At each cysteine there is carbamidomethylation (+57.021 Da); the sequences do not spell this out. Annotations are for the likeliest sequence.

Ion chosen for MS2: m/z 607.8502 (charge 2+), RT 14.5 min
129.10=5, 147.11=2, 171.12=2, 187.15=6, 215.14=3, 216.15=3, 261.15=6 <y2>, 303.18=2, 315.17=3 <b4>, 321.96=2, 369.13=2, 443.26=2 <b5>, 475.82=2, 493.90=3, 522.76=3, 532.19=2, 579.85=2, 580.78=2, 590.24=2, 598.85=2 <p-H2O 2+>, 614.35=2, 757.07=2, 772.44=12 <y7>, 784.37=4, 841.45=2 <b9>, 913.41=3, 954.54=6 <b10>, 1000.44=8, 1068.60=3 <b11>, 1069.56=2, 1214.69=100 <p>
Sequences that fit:
1. GLGSKPMGLINK | highly likely
Elemental formula: C53H95N15O15S
Calculated monoisotopic mass: 1213.6853 Da
Bond coverage: 5 of 11
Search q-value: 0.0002

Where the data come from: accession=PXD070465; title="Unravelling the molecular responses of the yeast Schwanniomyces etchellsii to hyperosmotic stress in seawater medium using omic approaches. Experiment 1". Recorded for this sample: organism: Schwanniomyces etchellsii; strain: CECT 11406; material: yeast cells. Proteins were digested with trypsin. What were the spectra measured on? TripleTOF 6600+.